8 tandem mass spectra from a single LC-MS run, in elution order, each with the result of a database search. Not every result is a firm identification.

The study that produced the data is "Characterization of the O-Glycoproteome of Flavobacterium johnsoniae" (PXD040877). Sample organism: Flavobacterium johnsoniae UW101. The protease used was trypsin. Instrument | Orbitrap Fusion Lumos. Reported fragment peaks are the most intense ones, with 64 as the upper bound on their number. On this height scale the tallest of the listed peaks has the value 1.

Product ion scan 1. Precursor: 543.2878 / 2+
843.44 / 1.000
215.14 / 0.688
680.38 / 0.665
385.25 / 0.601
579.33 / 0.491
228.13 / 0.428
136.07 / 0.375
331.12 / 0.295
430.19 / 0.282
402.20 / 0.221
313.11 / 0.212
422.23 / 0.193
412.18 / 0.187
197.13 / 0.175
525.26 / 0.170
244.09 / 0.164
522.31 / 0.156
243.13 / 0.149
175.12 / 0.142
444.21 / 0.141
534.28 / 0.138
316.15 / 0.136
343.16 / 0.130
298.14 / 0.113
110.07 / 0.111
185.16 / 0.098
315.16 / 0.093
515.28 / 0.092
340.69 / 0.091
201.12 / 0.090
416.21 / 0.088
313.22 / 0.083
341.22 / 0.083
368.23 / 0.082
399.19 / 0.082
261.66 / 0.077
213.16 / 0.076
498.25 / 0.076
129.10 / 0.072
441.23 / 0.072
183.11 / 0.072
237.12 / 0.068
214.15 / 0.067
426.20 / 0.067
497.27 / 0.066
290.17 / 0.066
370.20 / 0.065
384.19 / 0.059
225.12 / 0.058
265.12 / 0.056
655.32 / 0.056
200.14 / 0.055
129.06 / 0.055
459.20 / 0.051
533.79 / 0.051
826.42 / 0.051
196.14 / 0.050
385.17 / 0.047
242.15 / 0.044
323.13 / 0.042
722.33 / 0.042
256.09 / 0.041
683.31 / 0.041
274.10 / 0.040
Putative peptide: Q[+0.9840]IYTGHPLR 98%
Modified residues: deamidation on Q1
Bonds covered: 6 of 8
Annotated peaks:
* 175.12 = y1
* 385.25 = y3
* 522.31 = y4
* 261.66 = y4^2
* 579.33 = y5
* 290.17 = y5^2
* 680.38 = y6
* 340.69 = y6^2
* 843.44 = y7
* 422.23 = y7^2
* 243.13 = b2
* 368.23 = y3-NH3
* 826.42 = y7-NH3
* 225.12 = b2-H2O
* 683.31 = b6-H2O
* 215.14 = a2
* 534.28 = prec-H2O^2
* 237.12 = internal-YT-CO
* 265.12 = internal-YT
* 459.20 = internal-YTGH
* 110.07 = imm(H)
* 136.07 = imm(Y)

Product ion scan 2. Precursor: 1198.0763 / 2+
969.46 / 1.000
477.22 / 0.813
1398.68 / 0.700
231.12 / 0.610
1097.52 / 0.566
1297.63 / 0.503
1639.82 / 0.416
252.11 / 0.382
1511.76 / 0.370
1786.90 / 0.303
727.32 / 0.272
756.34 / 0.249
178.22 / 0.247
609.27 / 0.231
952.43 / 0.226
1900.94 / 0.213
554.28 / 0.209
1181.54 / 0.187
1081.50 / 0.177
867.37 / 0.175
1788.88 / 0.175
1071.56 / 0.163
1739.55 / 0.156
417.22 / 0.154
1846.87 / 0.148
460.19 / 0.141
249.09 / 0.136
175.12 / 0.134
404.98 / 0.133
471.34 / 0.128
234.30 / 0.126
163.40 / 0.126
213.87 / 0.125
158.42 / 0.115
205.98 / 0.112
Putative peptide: NDKHNFQLTVTGAPQW[+3.9949]HNQR 90%
Modified residues: oxidation to kynurenine on W16
Bonds covered: 11 of 19
Annotated peaks:
* 175.12 = y1
* 417.22 = y3
* 554.28 = y4
* 969.46 = y7
* 1097.52 = y9
* 1297.63 = y11
* 1398.68 = y12
* 1511.76 = y13
* 1639.82 = y14
* 1786.90 = y15
* 1900.94 = y16
* 609.27 = b5
* 756.34 = b6
* 727.32 = y5-NH3
* 952.43 = y7-NH3
* 1181.54 = y10-NH3
* 477.22 = b4-H2O
* 867.37 = b7-NH3
* 1081.50 = b9-NH3
* 252.11 = internal-HN

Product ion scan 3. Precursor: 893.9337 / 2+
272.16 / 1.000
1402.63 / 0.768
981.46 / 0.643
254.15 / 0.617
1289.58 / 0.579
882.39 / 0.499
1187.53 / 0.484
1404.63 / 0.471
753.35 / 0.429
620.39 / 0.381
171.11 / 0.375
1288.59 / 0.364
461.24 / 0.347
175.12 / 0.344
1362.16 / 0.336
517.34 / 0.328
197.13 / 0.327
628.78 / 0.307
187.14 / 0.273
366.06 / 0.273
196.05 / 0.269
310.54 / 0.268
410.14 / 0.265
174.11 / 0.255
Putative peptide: GITINTS[-18.0106]HVEYETANR 85%
Modified residues: dehydration on S7
Bonds covered: 10 of 15
Annotated peaks:
* 175.12 = y1
* 461.24 = y4
* 753.35 = y6
* 882.39 = y7
* 981.46 = y8
* 1187.53 = y10
* 1288.59 = y11
* 1402.63 = y12
* 171.11 = b2
* 272.16 = b3
* 254.15 = b3-H2O

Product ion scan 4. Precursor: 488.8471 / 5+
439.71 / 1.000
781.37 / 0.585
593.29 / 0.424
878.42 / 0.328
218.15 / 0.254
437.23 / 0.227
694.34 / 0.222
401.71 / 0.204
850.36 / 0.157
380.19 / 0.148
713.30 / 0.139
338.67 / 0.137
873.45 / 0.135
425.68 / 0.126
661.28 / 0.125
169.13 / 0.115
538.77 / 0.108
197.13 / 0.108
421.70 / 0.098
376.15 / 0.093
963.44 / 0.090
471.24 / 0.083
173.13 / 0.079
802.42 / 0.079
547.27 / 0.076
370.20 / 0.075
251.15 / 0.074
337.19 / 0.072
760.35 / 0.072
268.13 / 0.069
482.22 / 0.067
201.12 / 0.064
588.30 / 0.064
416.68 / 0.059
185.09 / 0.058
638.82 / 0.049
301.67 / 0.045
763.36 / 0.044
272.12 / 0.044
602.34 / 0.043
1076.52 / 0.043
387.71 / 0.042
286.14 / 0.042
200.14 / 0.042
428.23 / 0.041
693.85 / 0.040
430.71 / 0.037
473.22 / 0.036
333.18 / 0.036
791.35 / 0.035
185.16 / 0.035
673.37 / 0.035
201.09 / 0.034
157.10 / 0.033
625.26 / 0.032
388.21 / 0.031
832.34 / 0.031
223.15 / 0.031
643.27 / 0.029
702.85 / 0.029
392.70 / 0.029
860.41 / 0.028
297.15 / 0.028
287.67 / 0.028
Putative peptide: HIHTLAEAYGATVILHTD[-18.0106]HC[+57.0215]AK 55%; or HIHTLAEAYGATVILHT[-18.0106]DHC[+57.0215]AK 30%
The site of the modification is ambiguous.
Annotated peaks for the leading candidate:
* 218.15 = y2
* 713.30 = y6
* 850.36 = y7
* 425.68 = y7^2
* 963.44 = y8
* 482.22 = y8^2
* 1076.52 = y9
* 538.77 = y9^2
* 588.30 = y10^2
* 638.82 = y11^2
* 702.85 = y13^2
* 251.15 = b2
* 388.21 = b3
* 602.34 = b5
* 301.67 = b5^2
* 673.37 = b6
* 337.19 = b6^2
* 802.42 = b7
* 401.71 = b7^2
* 873.45 = b8
* 437.23 = b8^2
* 547.27 = b10^2
* 200.14 = y2-H2O
* 201.12 = y2-NH3
* 832.34 = y7-H2O
* 416.68 = y7-H2O^2
* 473.22 = y8-H2O^2
* 693.85 = y13-H2O^2
* 694.34 = y13-NH3^2
* 370.20 = b3-H2O
* 471.24 = b4-H2O
* 392.70 = b7-H2O^2
* 428.23 = b8-H2O^2
* 223.15 = a2
* 201.09 = internal-AE
* 272.12 = internal-AEA

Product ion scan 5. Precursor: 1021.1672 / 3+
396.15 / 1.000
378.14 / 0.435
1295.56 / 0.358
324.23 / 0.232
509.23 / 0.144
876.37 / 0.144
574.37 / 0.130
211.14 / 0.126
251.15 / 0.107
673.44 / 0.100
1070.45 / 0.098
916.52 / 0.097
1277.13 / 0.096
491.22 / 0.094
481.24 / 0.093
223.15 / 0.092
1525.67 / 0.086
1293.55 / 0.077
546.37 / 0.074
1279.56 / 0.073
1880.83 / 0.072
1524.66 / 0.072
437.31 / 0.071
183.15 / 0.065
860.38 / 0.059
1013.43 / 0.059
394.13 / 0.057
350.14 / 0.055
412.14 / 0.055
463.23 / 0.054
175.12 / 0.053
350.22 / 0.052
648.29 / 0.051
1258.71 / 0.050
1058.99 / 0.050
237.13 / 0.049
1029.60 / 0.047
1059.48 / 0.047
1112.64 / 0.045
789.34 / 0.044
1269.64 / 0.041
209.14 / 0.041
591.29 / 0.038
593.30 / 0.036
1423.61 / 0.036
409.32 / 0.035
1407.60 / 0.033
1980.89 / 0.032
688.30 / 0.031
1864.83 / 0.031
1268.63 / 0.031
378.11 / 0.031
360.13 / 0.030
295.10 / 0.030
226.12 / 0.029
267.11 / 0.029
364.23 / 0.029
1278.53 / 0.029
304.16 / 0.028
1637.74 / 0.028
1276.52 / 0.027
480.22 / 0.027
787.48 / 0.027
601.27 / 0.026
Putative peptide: EEHIPILIHVNELTQPQGHSTSGSH[+15.9949]ER 70%
Annotated peaks:
* 175.12 = y1
* 304.16 = y2
* 601.27 = y5
* 688.30 = y6
* 789.34 = y7
* 876.37 = y8
* 1013.43 = y9
* 1070.45 = y10
* 1295.56 = y12
* 648.29 = y12^2
* 1423.61 = y13
* 1524.66 = y14
* 1637.74 = y15
* 1880.83 = y17
* 1058.99 = y19^2
* 1277.13 = y23^2
* 396.15 = b3
* 509.23 = b4
* 1278.53 = y12-NH3
* 1268.63 = y23-NH3^2
* 378.14 = b3-H2O
* 491.22 = b4-H2O
* 481.24 = a4
* 183.15 = internal-IP-CO
* 209.14 = internal-HV-CO
* 211.14 = internal-IP
* 223.15 = internal-HI-CO
* 226.12 = internal-QP
* 237.13 = internal-HV
* 251.15 = internal-HI
* 267.11 = internal-EH
* 324.23 = internal-IPI
* 350.22 = internal-IHV
* 364.23 = internal-LIH
* 437.31 = internal-IPIL
* 480.22 = internal-HVNE
* 574.37 = internal-PILIH
* 673.44 = internal-PILIHV
* 1525.67 = y14+i

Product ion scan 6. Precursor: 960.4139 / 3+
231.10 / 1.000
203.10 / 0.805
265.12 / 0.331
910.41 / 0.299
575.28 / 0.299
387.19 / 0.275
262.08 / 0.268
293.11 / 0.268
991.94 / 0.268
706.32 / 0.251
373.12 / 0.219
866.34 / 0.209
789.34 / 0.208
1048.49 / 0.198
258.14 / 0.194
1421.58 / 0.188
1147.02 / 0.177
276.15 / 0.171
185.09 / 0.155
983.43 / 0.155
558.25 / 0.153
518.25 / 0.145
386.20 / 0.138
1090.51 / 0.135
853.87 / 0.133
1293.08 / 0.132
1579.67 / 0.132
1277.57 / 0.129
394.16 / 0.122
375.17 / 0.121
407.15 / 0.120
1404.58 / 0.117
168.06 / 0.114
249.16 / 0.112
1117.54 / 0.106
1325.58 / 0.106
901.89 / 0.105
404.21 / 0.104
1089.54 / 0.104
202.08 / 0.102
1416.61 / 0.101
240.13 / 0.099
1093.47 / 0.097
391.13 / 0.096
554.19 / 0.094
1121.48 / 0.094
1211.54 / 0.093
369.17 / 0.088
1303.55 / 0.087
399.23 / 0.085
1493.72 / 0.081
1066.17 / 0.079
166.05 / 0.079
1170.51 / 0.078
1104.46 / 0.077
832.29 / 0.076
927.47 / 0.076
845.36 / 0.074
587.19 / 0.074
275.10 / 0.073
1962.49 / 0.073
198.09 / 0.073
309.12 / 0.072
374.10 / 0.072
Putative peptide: TEYENM[+15.9949]LYLERPGC[+71.0371]NLC[+57.0215]MGNQEK 70%
Annotated peaks:
* 276.15 = y2
* 404.21 = y3
* 518.25 = y4
* 575.28 = y5
* 706.32 = y6
* 866.34 = y7
* 1093.47 = y9
* 1421.58 = y12
* 789.34 = y13^2
* 853.87 = y14^2
* 910.41 = y15^2
* 991.94 = y16^2
* 1048.49 = y17^2
* 231.10 = b2
* 394.16 = b3
* 258.14 = y2-H2O
* 386.20 = y3-H2O
* 387.19 = y3-NH3
* 558.25 = y5-NH3
* 845.36 = y14-NH3^2
* 901.89 = y15-NH3^2
* 983.43 = y16-NH3^2
* 1170.51 = y19-NH3^2
* 203.10 = a2
* 262.08 = internal-NM[+15.9949]
* 265.12 = internal-EY-CO
* 275.10 = internal-EY-H2O
* 293.11 = internal-EY
* 373.12 = internal-ENM[+15.9949]-H2O
* 375.17 = internal-NM[+15.9949]L
* 391.13 = internal-ENM[+15.9949]
* 399.23 = internal-LER
* 407.15 = internal-YEN
* 554.19 = internal-YENM[+15.9949]

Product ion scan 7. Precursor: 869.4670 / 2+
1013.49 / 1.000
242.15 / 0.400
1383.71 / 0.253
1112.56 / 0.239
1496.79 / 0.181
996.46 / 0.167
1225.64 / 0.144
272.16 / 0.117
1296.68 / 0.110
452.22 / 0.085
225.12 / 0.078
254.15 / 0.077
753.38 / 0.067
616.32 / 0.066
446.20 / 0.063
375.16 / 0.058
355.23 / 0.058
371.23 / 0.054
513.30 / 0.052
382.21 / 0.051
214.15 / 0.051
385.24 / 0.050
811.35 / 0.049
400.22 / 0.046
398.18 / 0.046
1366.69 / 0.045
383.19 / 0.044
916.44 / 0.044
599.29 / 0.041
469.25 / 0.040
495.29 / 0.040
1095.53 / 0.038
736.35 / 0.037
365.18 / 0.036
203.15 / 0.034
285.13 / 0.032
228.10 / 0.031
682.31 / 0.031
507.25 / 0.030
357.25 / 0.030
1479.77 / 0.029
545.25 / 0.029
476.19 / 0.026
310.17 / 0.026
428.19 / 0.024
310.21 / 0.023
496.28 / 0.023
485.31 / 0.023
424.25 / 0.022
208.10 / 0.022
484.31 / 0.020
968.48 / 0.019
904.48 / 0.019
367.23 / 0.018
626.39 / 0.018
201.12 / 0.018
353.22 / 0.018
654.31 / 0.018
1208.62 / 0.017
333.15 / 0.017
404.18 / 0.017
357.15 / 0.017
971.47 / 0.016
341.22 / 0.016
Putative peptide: IQISALVPYHFHER[+28.0313] 90%
Modified residues: dimethylation on R14
Bonds covered: 11 of 13
Annotated peaks:
* 203.15 = y1
* 469.25 = y3
* 616.32 = y4
* 753.38 = y5
* 916.44 = y6
* 1013.49 = y7
* 507.25 = y7^2
* 1112.56 = y8
* 1225.64 = y9
* 1296.68 = y10
* 1383.71 = y11
* 1496.79 = y12
* 242.15 = b2
* 355.23 = b3
* 513.30 = b5
* 626.39 = b6
* 452.22 = y3-NH3
* 599.29 = y4-NH3
* 736.35 = y5-NH3
* 996.46 = y7-NH3
* 1095.53 = y8-NH3
* 1208.62 = y9-NH3
* 1366.69 = y11-NH3
* 1479.77 = y12-NH3
* 225.12 = b2-NH3
* 424.25 = b4-H2O
* 495.29 = b5-H2O
* 496.28 = b5-NH3
* 214.15 = a2
* 485.31 = a5
* 201.12 = internal-IS
* 254.15 = internal-ISA-H2O
* 272.16 = internal-ISA
* 285.13 = internal-HF
* 310.21 = internal-LVP
* 371.23 = internal-SALV
* 385.24 = internal-ISAL
* 398.18 = internal-PYH
* 400.22 = internal-QISA
* 545.25 = internal-PYHF
* 682.31 = internal-PYHFH
* 811.35 = internal-PYHFHE

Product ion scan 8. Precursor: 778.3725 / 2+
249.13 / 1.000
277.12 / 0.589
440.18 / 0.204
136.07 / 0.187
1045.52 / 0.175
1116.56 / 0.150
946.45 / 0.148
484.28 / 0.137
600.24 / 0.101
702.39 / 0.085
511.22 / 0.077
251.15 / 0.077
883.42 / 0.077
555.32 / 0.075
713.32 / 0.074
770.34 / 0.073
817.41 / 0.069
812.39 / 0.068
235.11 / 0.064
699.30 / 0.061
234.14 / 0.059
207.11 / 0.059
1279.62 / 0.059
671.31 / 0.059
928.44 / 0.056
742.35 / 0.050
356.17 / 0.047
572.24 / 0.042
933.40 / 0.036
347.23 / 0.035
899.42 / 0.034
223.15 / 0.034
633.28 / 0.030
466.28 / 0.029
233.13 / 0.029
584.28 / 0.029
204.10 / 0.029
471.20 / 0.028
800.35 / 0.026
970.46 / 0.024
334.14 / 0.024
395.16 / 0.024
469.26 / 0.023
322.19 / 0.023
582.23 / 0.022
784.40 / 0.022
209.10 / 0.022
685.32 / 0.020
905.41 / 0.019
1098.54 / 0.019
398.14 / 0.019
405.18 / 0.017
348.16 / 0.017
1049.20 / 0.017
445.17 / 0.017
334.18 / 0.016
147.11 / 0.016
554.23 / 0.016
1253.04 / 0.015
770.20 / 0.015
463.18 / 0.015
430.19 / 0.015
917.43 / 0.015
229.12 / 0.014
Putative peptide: M[+31.9898]LYAVEDFAHLSK 90%
Modified residues: dioxidation on M1
Bonds covered: 11 of 12
Annotated peaks:
* 147.11 = y1
* 234.14 = y2
* 347.23 = y3
* 484.28 = y4
* 555.32 = y5
* 702.39 = y6
* 817.41 = y7
* 946.45 = y8
* 1045.52 = y9
* 1116.56 = y10
* 1279.62 = y11
* 277.12 = b2
* 440.18 = b3
* 511.22 = b4
* 466.28 = y4-H2O
* 928.44 = y8-H2O
* 1098.54 = y10-H2O
* 249.13 = a2
* 207.11 = internal-YA-CO
* 209.10 = internal-AH
* 223.15 = internal-HL-CO
* 229.12 = internal-VE
* 235.11 = internal-YA
* 251.15 = internal-HL
* 322.19 = internal-AHL
* 334.18 = internal-YAV
* 356.17 = internal-FAH
* 469.26 = internal-FAHL
* 471.20 = internal-DFAH
* 136.07 = imm(Y)